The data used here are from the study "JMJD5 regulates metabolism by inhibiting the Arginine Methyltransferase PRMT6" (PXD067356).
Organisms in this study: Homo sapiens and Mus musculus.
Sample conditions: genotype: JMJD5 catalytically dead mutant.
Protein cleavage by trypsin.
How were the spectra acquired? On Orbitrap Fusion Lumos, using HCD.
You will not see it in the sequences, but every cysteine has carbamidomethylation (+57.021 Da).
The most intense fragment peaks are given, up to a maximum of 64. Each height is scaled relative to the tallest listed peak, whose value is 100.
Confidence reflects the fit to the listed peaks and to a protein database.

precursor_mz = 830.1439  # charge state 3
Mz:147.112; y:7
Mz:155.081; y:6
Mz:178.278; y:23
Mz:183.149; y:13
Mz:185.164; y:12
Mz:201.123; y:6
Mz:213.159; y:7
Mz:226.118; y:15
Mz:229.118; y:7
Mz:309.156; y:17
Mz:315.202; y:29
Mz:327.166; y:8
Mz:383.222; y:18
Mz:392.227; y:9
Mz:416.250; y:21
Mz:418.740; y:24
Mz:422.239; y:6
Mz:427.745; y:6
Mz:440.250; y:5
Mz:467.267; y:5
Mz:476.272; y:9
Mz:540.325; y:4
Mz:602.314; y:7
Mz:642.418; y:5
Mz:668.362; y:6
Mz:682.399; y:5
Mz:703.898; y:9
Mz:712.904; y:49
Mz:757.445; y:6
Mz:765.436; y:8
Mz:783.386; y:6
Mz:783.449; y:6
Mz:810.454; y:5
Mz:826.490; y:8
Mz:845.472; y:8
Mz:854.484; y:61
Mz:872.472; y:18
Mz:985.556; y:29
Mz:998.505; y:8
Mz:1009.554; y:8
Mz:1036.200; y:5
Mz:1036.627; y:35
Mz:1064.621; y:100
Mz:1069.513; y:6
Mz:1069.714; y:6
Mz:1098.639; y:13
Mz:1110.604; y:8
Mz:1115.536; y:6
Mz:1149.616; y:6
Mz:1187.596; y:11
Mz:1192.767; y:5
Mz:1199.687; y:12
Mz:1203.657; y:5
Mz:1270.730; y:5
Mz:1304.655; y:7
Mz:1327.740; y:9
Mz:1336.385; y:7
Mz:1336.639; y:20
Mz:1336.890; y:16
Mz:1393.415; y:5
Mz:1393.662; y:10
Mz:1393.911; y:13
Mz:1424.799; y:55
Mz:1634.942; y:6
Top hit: ARQLAAATAPIPGATLLDDLITPAK
Conf.: 0.99
Modified residues: none | Chemical formula: C111H190N30O34 | Theoretical neutral mass: 2487.4061 Da | Source protein: G patch domain-containing protein 1 (GPATCH1, Q9BRR8) | Residues: 128-152 | Order not fixed by the main ion series: A1-A5, P23-A24
Peaks accounted for: 147.112: y1, 155.081: internal-PG, 201.123: y2-NH3, 226.118: internal-PGA, 229.118: internal-LD, 315.202: y3, 327.166: internal-PGAT, 383.222: b8-H2O++, 392.227: b8++, 416.250: y4, 418.740: b9-H2O++, 427.745: b9++, 440.250: internal-PGATL, 467.267: b10-H2O++, 476.272: b10++, 540.325: b5, 642.418: y6, 682.399: b7, 703.898: y14-H2O++, 712.904: y14++, 757.445: y7, 765.436: b8-H2O, 783.449: b8, 826.490: a9, 854.484: b9, 872.472: y8, 985.556: y9, 1036.627: a11, 1064.621: b11, 1098.639: y10, 1199.687: y11, 1270.730: y12, 1327.740: y13, 1424.799: y14, 1634.942: y16